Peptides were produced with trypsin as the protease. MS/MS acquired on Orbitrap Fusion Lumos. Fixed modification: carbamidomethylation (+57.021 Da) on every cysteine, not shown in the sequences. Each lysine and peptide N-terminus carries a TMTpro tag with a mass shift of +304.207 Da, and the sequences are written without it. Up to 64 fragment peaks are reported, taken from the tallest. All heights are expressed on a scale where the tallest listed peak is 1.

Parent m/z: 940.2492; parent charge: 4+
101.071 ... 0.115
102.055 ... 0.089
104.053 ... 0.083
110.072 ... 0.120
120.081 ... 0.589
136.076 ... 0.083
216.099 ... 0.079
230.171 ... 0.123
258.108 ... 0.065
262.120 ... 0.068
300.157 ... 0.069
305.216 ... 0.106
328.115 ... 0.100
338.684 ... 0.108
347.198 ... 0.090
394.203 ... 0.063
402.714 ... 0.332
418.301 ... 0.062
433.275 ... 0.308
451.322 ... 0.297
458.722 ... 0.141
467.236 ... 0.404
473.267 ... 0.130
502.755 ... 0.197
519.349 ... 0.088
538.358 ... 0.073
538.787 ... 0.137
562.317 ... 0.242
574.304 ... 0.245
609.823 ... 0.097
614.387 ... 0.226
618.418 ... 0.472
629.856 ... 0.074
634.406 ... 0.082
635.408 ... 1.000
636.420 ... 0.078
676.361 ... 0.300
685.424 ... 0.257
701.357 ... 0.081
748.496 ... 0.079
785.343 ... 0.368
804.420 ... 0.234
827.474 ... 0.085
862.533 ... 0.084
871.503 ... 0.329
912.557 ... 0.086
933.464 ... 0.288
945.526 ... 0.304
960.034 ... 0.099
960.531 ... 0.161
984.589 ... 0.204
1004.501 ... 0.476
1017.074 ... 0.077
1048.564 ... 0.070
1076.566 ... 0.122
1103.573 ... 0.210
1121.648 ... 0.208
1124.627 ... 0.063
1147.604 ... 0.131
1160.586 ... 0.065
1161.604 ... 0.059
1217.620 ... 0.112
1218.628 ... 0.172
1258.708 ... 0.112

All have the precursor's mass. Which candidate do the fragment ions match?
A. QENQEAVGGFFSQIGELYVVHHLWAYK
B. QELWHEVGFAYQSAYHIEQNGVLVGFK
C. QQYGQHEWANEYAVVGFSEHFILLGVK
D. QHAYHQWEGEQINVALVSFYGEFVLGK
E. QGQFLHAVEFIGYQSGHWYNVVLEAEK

Chosen: A (QENQEAVGGFFSQIGELYVVHHLWAYK).

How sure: very strong, 99%
Explained peaks: 101.07 -> immonium Q, 102.06 -> immonium E, 110.07 -> immonium H, 120.08 -> immonium F, 136.08 -> immonium Y, 216.10 -> int(SQ), 258.11 -> int(QE), 262.12 -> int(GGF), 300.16 -> int(EAV), 305.22 -> whole tag, 433.28 -> b1, 451.32 -> y1, 473.27 -> int(VVHH), 562.32 -> b2, 614.39 -> y2, 629.86 -> y7++, 676.36 -> b3, 685.42 -> y3, 804.42 -> b4, 871.50 -> y4, 933.46 -> b5, 960.03 -> y13++, 960.53 -> y13++ M+1, 984.59 -> y5, 1004.50 -> b6, 1103.57 -> b7, 1121.65 -> y6, 1160.59 -> b8, 1217.62 -> b9, 1258.71 -> y7